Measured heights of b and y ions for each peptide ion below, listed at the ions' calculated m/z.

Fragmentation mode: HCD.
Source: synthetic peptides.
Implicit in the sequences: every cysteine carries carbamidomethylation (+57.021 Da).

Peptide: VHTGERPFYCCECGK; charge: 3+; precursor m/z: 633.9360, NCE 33
147.113 80 y1
204.134 150 y2
237.135 599 b2
338.182 40 b3
364.165 190 y3
493.208 40 y4
544.270 10 b9^2
610.730 10 y9^2
624.285 40 b10^2
653.238 60 y5
688.781 40 y10^2
704.300 20 b11^2
753.302 20 y11^2
781.813 280 y12^2
813.269 80 y6
832.337 999 y13^2
900.866 40 y14^2
976.332 40 y7
1220.453 80 y9

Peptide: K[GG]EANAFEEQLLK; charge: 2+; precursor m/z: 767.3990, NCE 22
147.113 160 y1
260.197 170 y2
372.188 559 b2
373.281 90 y3
443.225 310 b3
501.340 120 y4
557.268 190 b4
581.262 100 b9^2
628.305 290 b5
630.382 170 y5
637.804 120 b10^2
694.346 100 b11^2
775.373 170 b6
904.416 110 b7
906.493 410 y7
977.530 370 y8
1033.458 120 b8
1091.573 430 y9
1161.517 100 b9
1162.610 999 y10
1274.601 170 b10
1291.653 140 y11
1387.685 160 b11

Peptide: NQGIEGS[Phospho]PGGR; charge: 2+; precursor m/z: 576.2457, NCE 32
175.119 110 y1
232.140 60 y2
243.109 669 b2
289.162 30 y3
300.130 420 b3
386.215 999 y4
413.214 80 b4
519.224 30 y10^2
553.213 30 y5
610.234 290 y6
739.277 300 y7
852.361 130 y8
909.383 679 y9

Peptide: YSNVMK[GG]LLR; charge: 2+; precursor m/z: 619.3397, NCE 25
175.119 230 y1
251.103 180 b2
288.203 160 y2
365.146 200 b3
401.287 160 y3
419.200 30 b6^2
437.271 60 y6^2
464.214 220 b4
494.292 290 y7^2
537.808 290 y8^2
595.254 60 b5
643.425 280 y4
774.465 999 y5
837.392 70 b6
873.534 260 y6
950.476 120 b7
987.577 320 y7
1063.560 120 b8
1074.609 170 y8

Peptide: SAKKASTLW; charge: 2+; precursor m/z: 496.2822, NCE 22
159.076 180 b2
205.097 999 y1
287.171 20 b3
318.181 200 y2
394.237 589 b8^2
415.266 50 b4
417.248 280 y7^2
452.766 90 y8^2
486.303 90 b5
506.261 50 y4
573.336 50 b6
674.383 190 b7
705.393 170 y6
787.467 989 b8
833.488 180 y7